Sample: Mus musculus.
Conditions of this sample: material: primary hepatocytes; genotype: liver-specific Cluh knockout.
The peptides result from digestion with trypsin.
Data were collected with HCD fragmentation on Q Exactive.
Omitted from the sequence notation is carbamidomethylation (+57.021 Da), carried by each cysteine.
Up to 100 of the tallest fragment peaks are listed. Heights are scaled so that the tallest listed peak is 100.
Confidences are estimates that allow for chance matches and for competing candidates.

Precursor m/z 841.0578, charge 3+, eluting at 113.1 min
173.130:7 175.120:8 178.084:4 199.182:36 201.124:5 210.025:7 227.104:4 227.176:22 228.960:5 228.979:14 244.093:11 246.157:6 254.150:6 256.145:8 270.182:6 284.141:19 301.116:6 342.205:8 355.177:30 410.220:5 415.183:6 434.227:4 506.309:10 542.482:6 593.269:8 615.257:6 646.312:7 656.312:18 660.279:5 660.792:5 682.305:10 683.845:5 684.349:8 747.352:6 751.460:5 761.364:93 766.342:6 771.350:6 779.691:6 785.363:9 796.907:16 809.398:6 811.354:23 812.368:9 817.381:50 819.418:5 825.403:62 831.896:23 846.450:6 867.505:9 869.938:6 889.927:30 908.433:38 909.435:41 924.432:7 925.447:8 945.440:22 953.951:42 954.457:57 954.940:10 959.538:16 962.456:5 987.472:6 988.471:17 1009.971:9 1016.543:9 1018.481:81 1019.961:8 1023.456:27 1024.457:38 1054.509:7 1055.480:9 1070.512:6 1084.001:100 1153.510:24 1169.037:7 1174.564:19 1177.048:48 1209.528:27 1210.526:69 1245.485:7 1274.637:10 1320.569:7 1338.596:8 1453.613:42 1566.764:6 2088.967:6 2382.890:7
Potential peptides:
1) APWMEQEGPEYWERETQRAK 0.90
Modifications: none
Elemental formula: C111H161N31O35S
Error: +0.9 ppm
Matched intensity: 37%
Bond coverage: 9 of 19
Protein: H-2 class I histocompatibility antigen, Q10 alpha chain (H2-Q10, P01898)
Location: 73-92
Species: Mus musculus
Stretches of unproven order: P9-E10, Y11-K20
Peak assignments: 201.124 = y2-NH3+ | 355.177 = b3+ | 415.183 = PWM internal | 615.257 = b5+ | 683.845 = y10++ | 684.349 = y10++ 13C | 796.907 = y12++ | 817.381 = y19+++ | 825.403 = y13++ | 889.927 = y14++ | 945.440 = y15-NH3++ | 953.951 = y15++ | 954.457 = y15++ 13C | 1009.971 = y16-NH3++ | 1018.481 = y16++ | 1084.001 = y17++ | 1177.048 = y18++
Looks chimeric with: ILDQGEDFPASEMAR/2 at m/z 839.89, with 175.120 = y1+ | 227.176 = b2+ | 246.157 = y2+ | 342.205 = b3+ | 593.269 = y5+ | 761.364 = y7+ | 771.350 = b7+ | 908.433 = y8+ | 1023.456 = y9+ | 1209.528 = y11+